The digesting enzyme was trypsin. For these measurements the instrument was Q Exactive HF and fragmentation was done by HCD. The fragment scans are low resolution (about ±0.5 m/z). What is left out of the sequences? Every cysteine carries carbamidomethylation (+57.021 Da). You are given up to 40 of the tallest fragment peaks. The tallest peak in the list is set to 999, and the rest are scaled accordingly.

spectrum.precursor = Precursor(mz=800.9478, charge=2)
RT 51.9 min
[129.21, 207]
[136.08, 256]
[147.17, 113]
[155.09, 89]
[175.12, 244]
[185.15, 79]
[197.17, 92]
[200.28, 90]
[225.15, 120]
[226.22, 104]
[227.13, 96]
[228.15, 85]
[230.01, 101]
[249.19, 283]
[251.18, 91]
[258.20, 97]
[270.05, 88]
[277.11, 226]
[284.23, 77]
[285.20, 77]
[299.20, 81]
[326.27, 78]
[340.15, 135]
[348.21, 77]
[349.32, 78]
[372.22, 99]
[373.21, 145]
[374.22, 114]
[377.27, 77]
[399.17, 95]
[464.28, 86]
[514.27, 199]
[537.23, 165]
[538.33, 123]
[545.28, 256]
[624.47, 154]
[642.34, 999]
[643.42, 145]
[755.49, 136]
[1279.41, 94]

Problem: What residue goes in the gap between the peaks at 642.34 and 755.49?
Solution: A gap of 113.15 fits leucine or isoleucine (L/I), residue mass 113.08.

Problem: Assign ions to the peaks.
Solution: 147.17 y1; 377.27 y3; 545.28 y5; 642.34 y6; 755.49 y7; 277.11 b2; 348.21 b3; 258.20 y2-H2O; 249.19 a2; 643.42 y6 M+1

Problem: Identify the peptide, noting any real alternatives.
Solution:
1) YLATQGIVIPPATEK [firm]

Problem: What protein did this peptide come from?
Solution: Uncharacterized protein C3orf38 (C3orf38, Q5JPI3), residues 74 to 88.

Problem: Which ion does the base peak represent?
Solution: m/z 642.34 is assigned as y6, that is, the last 6 residues (PPATEK), charge 1+.

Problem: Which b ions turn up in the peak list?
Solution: b2 and b3.